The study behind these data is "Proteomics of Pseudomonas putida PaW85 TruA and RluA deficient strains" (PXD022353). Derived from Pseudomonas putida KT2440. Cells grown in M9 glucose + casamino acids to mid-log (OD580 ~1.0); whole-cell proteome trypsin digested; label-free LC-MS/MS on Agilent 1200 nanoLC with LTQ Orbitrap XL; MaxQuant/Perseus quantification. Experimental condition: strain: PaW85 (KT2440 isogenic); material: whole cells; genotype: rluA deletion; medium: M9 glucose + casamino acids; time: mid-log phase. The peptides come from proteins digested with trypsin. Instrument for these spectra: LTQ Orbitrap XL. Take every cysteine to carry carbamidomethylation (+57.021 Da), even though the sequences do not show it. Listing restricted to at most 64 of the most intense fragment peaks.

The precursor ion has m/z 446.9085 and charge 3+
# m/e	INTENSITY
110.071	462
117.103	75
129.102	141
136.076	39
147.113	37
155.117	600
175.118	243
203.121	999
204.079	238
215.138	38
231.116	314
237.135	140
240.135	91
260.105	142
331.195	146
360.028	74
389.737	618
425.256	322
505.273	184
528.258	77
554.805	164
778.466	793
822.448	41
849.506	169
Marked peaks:
175.118	y1 +R
778.466	y7
389.737	y7^2+
849.506	y8 +A
425.256	y8^2+
505.273	y9^2+ +C
554.805	y10^2+ +V
231.116	b2 +VM
203.121	a2
260.105	int VC
110.071	Imm-H
Putative peptide: VMVCAPGLAHKR
Chance of being right: 0.90
Modified residues: only the fixed ones
Molecular formula: C57H99N19O14S2
Monoisotopic mass: 1337.7060 Da
Precursor mass error: -1.8 ppm
Matched intensity: 72%
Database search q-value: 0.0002
From protein: Arginine deiminase (arcA, Q88P52)
Protein's organism: Pseudomonas putida
Order taken from the database: V1-M2, P6-K11